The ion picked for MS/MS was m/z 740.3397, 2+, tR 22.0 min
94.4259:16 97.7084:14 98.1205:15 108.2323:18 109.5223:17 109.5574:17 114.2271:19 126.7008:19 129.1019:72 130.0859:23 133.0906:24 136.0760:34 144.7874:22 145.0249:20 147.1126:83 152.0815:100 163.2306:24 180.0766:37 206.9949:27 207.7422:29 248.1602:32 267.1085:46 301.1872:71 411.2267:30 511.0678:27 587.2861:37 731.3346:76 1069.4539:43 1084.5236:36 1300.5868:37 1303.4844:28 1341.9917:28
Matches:
* [Acetyl]-HSESGVSTGNAYTK [35%]
Marked peaks: y1-H2O = 129.1019 | y1-NH3 = 130.0859 | immonium Y = 136.0760 | y1 = 147.1126 | a1 = 152.0815 | b1 = 180.0766 | y2 = 248.1602 | b2 = 267.1085 | y3 = 411.2267 | precursor-H2O²⁺ = 731.3346 | b11 = 1069.4539 | y11 = 1084.5236

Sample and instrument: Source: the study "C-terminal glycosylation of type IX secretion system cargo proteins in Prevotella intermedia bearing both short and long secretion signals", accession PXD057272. Species sampled: Prevotella intermedia ATCC 25611 = DSM 20706. The sample: strain: ATCC 25611; medium: brain-heart infusion and tryptic soy broth with hemin, vitamin K and cysteine; time: 24 h growth. Enzyme used for proteolysis: trypsin. Measurements were performed with Orbitrap Fusion Lumos as the instrument.